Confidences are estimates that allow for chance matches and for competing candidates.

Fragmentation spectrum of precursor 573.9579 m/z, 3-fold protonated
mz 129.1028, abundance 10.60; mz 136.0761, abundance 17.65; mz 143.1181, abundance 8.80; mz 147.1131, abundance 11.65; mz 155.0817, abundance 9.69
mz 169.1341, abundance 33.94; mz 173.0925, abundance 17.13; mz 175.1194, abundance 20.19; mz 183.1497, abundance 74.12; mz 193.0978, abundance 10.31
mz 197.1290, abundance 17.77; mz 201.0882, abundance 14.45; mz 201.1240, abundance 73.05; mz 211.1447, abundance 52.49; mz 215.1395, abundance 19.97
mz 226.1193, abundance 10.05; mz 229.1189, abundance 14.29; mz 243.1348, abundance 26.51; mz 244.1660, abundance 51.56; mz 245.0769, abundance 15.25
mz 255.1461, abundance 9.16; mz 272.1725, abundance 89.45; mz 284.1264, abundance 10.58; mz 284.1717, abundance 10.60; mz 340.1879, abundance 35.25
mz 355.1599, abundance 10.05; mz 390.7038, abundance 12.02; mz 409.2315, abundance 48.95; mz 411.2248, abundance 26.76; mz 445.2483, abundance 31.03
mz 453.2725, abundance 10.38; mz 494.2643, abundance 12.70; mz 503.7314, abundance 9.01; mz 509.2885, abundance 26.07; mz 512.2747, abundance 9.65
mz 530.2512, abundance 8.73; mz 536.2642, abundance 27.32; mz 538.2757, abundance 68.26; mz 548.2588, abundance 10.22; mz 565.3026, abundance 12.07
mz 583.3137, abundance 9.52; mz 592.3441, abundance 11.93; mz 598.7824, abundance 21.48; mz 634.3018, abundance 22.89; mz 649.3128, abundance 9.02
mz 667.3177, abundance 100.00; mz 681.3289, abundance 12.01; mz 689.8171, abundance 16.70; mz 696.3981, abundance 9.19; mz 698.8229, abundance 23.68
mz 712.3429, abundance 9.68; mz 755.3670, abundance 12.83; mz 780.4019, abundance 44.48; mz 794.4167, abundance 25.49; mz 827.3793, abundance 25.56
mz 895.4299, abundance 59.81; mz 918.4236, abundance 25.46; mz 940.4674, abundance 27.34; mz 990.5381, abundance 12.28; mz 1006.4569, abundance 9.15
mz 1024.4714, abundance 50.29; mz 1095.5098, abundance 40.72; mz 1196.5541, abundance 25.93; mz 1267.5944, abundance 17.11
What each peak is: 155.0817 int(AT-H2O); 173.0925 int(AT); 175.1194 y(1); 183.1497 a(2); 201.0882 int(EA); 201.1240 int(DL-CO); 211.1447 b(2); 215.1395 int(LE-CO); 229.1189 int(DL); 243.1348 int(LE); 245.0769 int(ED); 255.1461 y(2)-NH3; 272.1725 y(2); 340.1879 int(PLE); 390.7038 y(6)++; 409.2315 y(3); 411.2248 int(PLEA); 453.2725 b(4); 503.7314 y(8)-H2O++; 512.2747 int(PLEAT); 536.2642 y(14)+++; 538.2757 y(4); 548.2588 y(9)++; 583.3137 int(PLEATA); 598.7824 y(10)++; 634.3018 y(11)++; 649.3128 y(5)-H2O; 667.3177 y(5); 689.8171 y(12)-H2O++; 696.3981 b(7); 698.8229 y(12)++; 755.3670 y(13)++; 780.4019 y(6); 895.4299 y(7); 940.4674 b(9); 1006.4569 y(8)-H2O; 1024.4714 y(8); 1095.5098 y(9); 1196.5541 y(10); 1267.5944 y(11)
Leading candidate: LPLEATAEDLEEHPR
Est. probability: 0.99
Other possibilities: none close
Monoisotopic mass: 1718.8475 Da | Precursor error: +2.5 ppm | Residues whose order the peaks leave open: none

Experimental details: The sample derives from Fusarium graminearum. Sample conditions: extract: stress granule-enriched fraction. Peptides were produced with trypsin as the protease. Note that the instrument was Q Exactive.